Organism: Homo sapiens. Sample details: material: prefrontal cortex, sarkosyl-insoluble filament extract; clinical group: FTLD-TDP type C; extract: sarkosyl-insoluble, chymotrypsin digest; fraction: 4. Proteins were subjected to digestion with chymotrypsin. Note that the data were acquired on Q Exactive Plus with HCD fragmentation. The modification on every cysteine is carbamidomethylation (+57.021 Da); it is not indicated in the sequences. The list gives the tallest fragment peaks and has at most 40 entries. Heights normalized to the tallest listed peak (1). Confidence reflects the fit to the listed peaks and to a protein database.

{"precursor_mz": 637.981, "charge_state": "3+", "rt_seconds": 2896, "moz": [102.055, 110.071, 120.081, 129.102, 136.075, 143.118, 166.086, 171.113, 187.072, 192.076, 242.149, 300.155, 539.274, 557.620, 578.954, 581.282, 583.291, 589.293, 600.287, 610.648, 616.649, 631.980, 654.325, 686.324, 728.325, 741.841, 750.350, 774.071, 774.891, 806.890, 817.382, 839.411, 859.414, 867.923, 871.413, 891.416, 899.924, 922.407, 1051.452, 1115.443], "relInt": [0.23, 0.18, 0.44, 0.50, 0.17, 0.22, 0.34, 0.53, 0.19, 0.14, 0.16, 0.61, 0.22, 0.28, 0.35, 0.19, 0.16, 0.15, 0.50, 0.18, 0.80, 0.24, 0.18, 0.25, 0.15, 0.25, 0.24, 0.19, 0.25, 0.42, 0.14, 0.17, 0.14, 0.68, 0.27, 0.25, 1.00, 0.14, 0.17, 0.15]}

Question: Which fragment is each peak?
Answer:
mz,ion
102.055,Imm-E
120.081,Imm-F
143.118,a2
166.086,y1
171.113,b2
187.072,internal GE
242.149,internal LQ
300.155,b3
581.282,y4
600.287,y14+++
616.649,precursor-CH4SO+++
631.980,precursor-H2O+++
654.325,y10-CH4SO++
686.324,y10++
728.325,y5
741.841,y11-NH3++
750.350,y11++
774.891,y12-CH4SO++
806.890,y12++
839.411,y13-CH4SO++
867.923,y14-CH4SO++
871.413,y13++
891.416,y14-NH3++
899.924,y14++
922.407,y7-CH4SO
1051.452,y8-CH4SO
1115.443,y8

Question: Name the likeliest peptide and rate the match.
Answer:
#1 LGELQKKEEEM(+15.99)RQMF (90%)
#2 LGELQKKEEEMRQM(+15.99)F (10%)